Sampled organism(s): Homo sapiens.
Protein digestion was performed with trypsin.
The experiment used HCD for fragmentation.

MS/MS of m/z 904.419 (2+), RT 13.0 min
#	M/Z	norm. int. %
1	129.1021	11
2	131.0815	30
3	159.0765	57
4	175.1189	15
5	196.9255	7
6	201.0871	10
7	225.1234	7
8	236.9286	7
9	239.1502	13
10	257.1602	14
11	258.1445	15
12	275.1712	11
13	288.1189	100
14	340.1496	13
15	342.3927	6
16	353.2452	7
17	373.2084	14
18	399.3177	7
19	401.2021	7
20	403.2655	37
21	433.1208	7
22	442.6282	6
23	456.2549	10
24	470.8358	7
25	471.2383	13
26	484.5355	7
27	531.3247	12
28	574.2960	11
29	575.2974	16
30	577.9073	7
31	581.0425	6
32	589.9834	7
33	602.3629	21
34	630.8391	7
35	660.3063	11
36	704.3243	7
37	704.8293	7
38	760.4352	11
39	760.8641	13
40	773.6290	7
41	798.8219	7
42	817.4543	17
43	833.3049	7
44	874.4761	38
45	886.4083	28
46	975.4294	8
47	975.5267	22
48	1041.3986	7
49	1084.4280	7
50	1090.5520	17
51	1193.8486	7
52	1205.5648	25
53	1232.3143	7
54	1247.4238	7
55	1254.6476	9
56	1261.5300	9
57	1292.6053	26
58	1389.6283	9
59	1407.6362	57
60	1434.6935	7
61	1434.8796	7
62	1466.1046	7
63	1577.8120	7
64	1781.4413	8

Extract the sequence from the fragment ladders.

The neutral mass is 1806.823 Da for the 2+ precursor at m/z 904.419.

y ions, from the C-terminus, starting at water plus a proton (19.018):
y2 275.1712: +256.1534 = a gap that could be K + Q
y3 403.2655: +128.0943 = K
y4 531.3247: +128.0592 = Q
y5 602.3629: +71.0382 = A
y7 760.4352: +158.0723 = a gap that could be A + S, or G + T
y8 817.4543: +57.0191 = G
y9 874.4761: +57.0218 = G
y10 975.5267: +101.0506 = T
y11 1090.5520: +115.0253 = D
y12 1205.5648: +115.0128 = D
y13 1292.6053: +87.0405 = S
y14 1407.6362: +115.0309 = D
Delta (MH+ - last y): 400.19 = residues not identified by this step

We read the b series from the N-terminus, starting from a proton (1.007):
b2 159.0765: +158.0692 = a gap that could be A + S, or G + T
b3 288.1189: +129.0424 = E
b4 401.2021: +113.0832 = L/I

Putting the steps together: {158.0692}ELDSDDTGG{158.0723}AQK{256.1534}. This is not a full sequence. Read L as L or I.

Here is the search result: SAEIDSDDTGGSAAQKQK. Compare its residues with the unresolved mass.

The gap of 158.0692 is SA, calculated 158.069.
The gap of 158.0723 is SA, calculated 158.069.
The gap of 256.1534 is QK, calculated 256.154.
Total: 1806.823 Da calculated, 1806.823 Da from the precursor.

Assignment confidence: confident
Fragment ions: 129.1021: y1-H2O | 131.0815: a2 | 159.0765: b2 | 201.0871: int AE | 257.1602: y2-H2O | 258.1445: y2-NH3 | 275.1712: y2 | 288.1189: b3 | 373.2084: a4 | 401.2021: b4 | 403.2655: y3 | 433.1208: int DSDD | 456.2549: int AQKQ | 531.3247: y4 | 602.3629: y5 | 704.3243: y14++ | 704.8293: y14++ 13C | 760.4352: y7 | 760.8641: y15++ | 817.4543: y8 | 874.4761: y9 | 975.5267: y10 | 1090.5520: y11 | 1205.5648: y12 | 1292.6053: y13 | 1389.6283: y14-H2O | 1407.6362: y14